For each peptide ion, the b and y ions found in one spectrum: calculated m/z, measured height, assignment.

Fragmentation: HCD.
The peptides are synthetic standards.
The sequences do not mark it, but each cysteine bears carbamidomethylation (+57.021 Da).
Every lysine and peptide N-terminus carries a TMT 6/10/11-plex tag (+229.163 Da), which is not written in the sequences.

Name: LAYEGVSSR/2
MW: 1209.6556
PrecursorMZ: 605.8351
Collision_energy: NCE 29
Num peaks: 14
175.119 46 y1
262.151 5 y2
343.254 70 b1
414.291 42 b2
505.273 85 y5
577.355 21 b3
634.315 10 y6
706.397 84 b4
763.419 27 b5
797.379 38 y7
862.487 67 b6
868.416 100 y8
949.519 36 b7
1036.551 19 b8

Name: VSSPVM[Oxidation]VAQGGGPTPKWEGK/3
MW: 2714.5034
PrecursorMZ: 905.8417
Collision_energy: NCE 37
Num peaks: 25
329.239 65 b1
376.276 19 y1
416.271 47 b2
433.297 66 y2
503.303 84 b3
562.340 29 y3
601.869 100 y6 2+
699.424 63 b5
700.919 31 y8 2+
729.429 29 y9 2+
748.419 77 y4
757.940 19 y10 2+
786.451 40 y11 2+
846.459 24 b6
850.480 19 y12 2+
885.999 24 y13 2+
935.533 15 y14 2+
945.528 10 b7
1016.565 6 b8
1105.677 6 y5
1202.730 35 y6
1303.777 6 y7
1400.830 5 y8
1514.873 5 y10
1571.895 8 y11

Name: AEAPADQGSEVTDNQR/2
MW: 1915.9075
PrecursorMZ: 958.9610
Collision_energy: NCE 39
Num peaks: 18
175.119 24 y1
301.207 30 b1
303.178 8 y2
417.220 79 y3
430.250 100 b2
501.287 58 b3
532.247 8 y4
633.295 9 y5
669.377 13 b5
732.363 13 y6
784.404 50 b6
912.462 6 b7
1005.460 7 y9
1133.518 39 y10
1185.558 11 b10
1416.635 31 y13
1487.672 12 y14
1500.702 8 b13

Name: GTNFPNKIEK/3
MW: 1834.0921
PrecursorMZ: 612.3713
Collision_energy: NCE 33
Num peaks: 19
287.192 12 b1
376.276 45 y1
388.239 12 b2
488.334 18 y4 2+
502.282 29 b3
505.318 35 y2
545.355 5 y5 2+
593.882 100 y6 2+
609.356 50 b7 2+
618.402 27 y3
649.351 37 b4
665.898 34 b8 2+
667.416 23 y7 2+
724.437 12 y8 2+
730.419 28 b9 2+
774.961 8 y9 2+
860.446 5 b6
1089.703 4 y5
1186.756 6 y6

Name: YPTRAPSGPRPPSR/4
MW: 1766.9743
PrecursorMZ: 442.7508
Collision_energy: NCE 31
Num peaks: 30
175.119 31 y1
228.632 25 y4 2+
262.151 2 y2
317.510 14 y9 3+
341.189 3 y10 3+
355.209 5 y6 2+
359.204 25 y3
374.221 34 b4 2+
383.720 6 y7 2+
393.234 49 b1
409.740 10 b5 2+
426.906 2 y12 3+
427.236 18 y8 2+
456.257 100 y4
458.266 4 b6 2+
459.257 20 y13 3+
470.600 12 b11 3+
475.762 83 y9 2+
490.286 2 b2
501.782 16 b7 2+
502.951 2 b12 3+
511.281 58 y10 2+
530.293 79 b8 2+
531.961 37 b13 3+
578.819 5 b9 2+
591.334 10 b3
639.855 1 y12 2+
656.870 2 b10 2+
688.381 2 y13 2+
705.396 4 b11 2+

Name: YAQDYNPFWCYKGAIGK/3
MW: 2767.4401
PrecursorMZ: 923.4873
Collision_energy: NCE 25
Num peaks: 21
376.276 26 y1
393.234 39 b1
433.297 51 y2
464.271 23 b2
516.352 32 y6 2+
546.381 25 y3
592.329 19 b3
597.884 43 y7 2+
617.418 18 y4
674.440 70 y5
677.899 36 y8 2+
707.356 100 b4
770.939 38 y9 2+
870.419 21 b5
893.000 97 y11 2+
950.021 19 y12 2+
984.462 70 b6
1031.553 77 y13 2+
1048.011 46 b12 2+
1089.066 25 y14 2+
1168.582 23 b15 2+

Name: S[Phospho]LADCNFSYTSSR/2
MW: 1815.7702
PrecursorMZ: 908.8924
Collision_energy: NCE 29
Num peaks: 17
175.119 43 y1
262.151 13 y2
349.183 16 y3
397.169 53 b1
450.231 20 y4
510.253 8 b2
581.290 22 b3
613.294 19 y5
696.317 38 b4
700.326 25 y6
847.394 19 y7
961.437 15 y8
970.390 9 b6
1121.468 100 y9
1236.495 28 y10
1307.532 34 y11
1420.616 30 y12

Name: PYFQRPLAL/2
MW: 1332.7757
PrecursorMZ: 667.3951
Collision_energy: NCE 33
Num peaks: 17
132.102 6 y1
203.139 14 y2
316.223 2 y3
327.223 2 b1
413.276 32 y4
461.261 100 b5 2+
490.286 33 b2
509.787 5 b6 2+
566.329 23 b7 2+
569.377 9 y5
601.848 51 b8 2+
637.355 34 b3
697.436 13 y6
765.413 20 b4
844.504 16 y7
921.514 8 b5
1007.567 12 y8

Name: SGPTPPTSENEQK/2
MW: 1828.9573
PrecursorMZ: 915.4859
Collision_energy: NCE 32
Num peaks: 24
317.202 27 b1
374.224 22 b2
376.276 24 y1
471.276 5 b3
504.334 19 y2
572.324 86 b4
629.827 53 y9 2+
633.377 5 y3
747.420 18 y4
757.388 10 y12 2+
867.477 6 b7
876.462 4 y5
954.509 5 b8
963.494 11 y6
1064.542 5 y7
1083.552 7 b9
1161.595 18 y8
1197.595 4 b10
1258.648 100 y9
1326.637 10 b11
1359.695 4 y10
1454.696 9 b12
1456.748 12 y11
1513.770 19 y12

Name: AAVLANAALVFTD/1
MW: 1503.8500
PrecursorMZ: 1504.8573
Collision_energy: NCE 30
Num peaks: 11
301.207 10 b1
372.244 23 b2
471.313 53 b3
584.397 58 b4
655.434 52 b5
769.477 46 b6
840.514 67 b7
911.551 100 b8
1024.635 79 b9
1123.704 46 b10
1270.772 11 b11

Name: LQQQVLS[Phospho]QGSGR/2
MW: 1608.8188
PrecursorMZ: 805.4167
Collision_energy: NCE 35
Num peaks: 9
175.119 60 y1
343.254 92 b1
376.194 19 y4
471.313 60 b2
504.252 16 y5
599.371 37 b3
727.430 100 b4
826.498 59 b5
939.582 21 b6

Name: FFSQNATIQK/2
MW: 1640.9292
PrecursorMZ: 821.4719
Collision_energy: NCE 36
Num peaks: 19
376.276 100 y1
377.239 88 b1
504.334 83 y2
524.307 46 b2
611.339 36 b3
617.418 39 y3
633.356 3 y9 2+
718.466 57 y4
739.398 41 b4
789.503 48 y5
853.441 51 b5
903.546 36 y6
924.478 49 b6
1025.525 58 b7
1031.605 16 y7
1118.637 36 y8
1138.609 35 b8
1265.705 42 y9
1266.668 40 b9

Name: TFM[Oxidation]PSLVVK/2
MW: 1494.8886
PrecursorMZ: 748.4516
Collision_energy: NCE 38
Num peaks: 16
331.218 67 b1
376.276 95 y1
436.294 3 y6 2+
475.344 63 y2
478.286 74 b2
574.413 36 y3
625.322 32 b3
687.497 15 y4
774.529 10 y5
809.406 3 b5
871.581 100 y6
922.491 8 b6
1018.617 5 y7
1021.559 9 b7
1120.627 4 b8
1165.685 2 y8

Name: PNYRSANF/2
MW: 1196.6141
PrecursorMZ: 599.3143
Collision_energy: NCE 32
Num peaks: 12
166.086 29 y1
280.129 26 y2
380.719 42 b4 2+
424.235 23 b5 2+
441.266 32 b2
459.753 15 b6 2+
516.775 100 b7 2+
594.299 8 y5
604.329 35 b3
757.363 15 y6
871.406 19 y7
918.500 10 b6